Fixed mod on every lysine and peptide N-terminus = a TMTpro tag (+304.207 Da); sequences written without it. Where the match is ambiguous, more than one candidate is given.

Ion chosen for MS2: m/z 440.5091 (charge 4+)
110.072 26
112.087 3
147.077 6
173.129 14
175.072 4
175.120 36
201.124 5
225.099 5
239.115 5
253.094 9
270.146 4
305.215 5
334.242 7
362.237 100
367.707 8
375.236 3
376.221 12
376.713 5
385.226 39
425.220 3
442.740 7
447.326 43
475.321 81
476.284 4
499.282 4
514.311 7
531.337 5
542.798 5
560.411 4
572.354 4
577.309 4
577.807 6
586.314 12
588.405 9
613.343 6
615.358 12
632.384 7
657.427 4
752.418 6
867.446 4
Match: GLLSSLDHTSIRR - 99%
Modifications: only the fixed ones
Molecular formula: C69[13C]7H132N22[15N]2O23
Cleavages seen: 10 of 12
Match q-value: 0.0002
Protein: Cytochrome c1, heme protein, mitochondrial (Cyc1, Q9D0M3)
Organism: Mus musculus
Stretches of unproven order: S10-R12
Fragment annotation: 175.120 = y1, 531.337 = y4, 632.384 = y5, 385.226 = y6++, 442.740 = y7++, 499.282 = y8++, 542.798 = y9++, 586.314 = y10++, 362.237 = b1, 475.321 = b2, 588.405 = b3, 514.311 = y4-NH3, 615.358 = y5-NH3, 752.418 = y6-NH3, 376.221 = y6-H2O++, 376.713 = y6-NH3++, 867.446 = y7-NH3, 577.309 = y10-H2O++, 657.427 = b4-H2O, 334.242 = a1, 447.326 = a2, 560.411 = a3, 147.077 = int SS-CO, 173.129 = int LS-CO, 175.072 = int SS, 201.124 = int LS, 225.099 = int DH-CO, 239.115 = int HT, 253.094 = int DH, 110.072 = H immonium, 112.087 = R-NH3 immonium, 305.215 = whole tag

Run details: The biological material was derived from Mus musculus. Experimental condition: strain: Ts65Dn x B6C3F1 offspring; material: cerebral cortex synaptic fraction; extract: Triton-insoluble synaptic fraction. The digestion used trypsin. Acquisition was done on Orbitrap Fusion.